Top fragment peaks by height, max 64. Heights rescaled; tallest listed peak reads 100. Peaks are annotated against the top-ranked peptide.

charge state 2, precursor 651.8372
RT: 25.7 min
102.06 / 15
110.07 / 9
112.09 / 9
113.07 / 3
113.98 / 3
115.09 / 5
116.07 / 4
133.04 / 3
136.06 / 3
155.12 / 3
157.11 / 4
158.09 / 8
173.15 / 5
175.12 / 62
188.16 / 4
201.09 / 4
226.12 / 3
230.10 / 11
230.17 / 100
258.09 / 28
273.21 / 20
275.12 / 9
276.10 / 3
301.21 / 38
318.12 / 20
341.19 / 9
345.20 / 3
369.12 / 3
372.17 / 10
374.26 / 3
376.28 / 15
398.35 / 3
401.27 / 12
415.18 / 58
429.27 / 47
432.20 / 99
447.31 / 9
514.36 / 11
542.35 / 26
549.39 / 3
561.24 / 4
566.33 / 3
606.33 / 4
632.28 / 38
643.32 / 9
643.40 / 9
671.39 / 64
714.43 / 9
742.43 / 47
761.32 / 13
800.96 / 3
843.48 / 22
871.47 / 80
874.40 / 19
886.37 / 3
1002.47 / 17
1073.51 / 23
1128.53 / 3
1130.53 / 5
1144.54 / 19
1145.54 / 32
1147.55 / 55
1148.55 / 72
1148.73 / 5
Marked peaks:
175.12 → y(1) +R
432.20 → y(3) +PC[Carbamidomethyl]
561.24 → y(4) +E
632.28 → y(5) +A
761.32 → y(6) +E
874.40 → y(7) +L
1002.47 → y(8) +Q
301.21 → b(1) +[TMT6plex]-A
429.27 → b(2) +Q
542.35 → b(3) +L
671.39 → b(4) +E
742.43 → b(5) +A
871.47 → b(6) +E
157.11 → y(1)-18
158.09 → y(1)-17
318.12 → y(2)-17
415.18 → y(3)-17
273.21 → a(1)
401.27 → a(2)
514.36 → a(3)
643.40 → a(4)
714.43 → a(5)
843.48 → a(6)
643.32 → parent-17^2+
201.09 → int. EA
230.10 → int. PC[Carbamidomethyl]-28
258.09 → int. PC[Carbamidomethyl]
102.06 → imm E
112.09 → imm R-17
133.04 → imm C(cam)
230.17 → whole tag
Candidate peptides: {"[TMT6plex]-AQLEAEPC[Carbamidomethyl]R": "99%"}
Mods: a TMT 6/10/11-plex tag on the N-terminus and carbamidomethylation on C8; Bond coverage: 7 of 8; Precursor neutral mass: 1301.660 Da

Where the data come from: In terms of species, the sample is from Rattus norvegicus. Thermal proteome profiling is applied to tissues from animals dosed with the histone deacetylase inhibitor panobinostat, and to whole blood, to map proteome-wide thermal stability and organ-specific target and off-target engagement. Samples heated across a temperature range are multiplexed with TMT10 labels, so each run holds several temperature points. Cleaved with trypsin. Mass spectrometer Q Exactive, fragmentation HCD.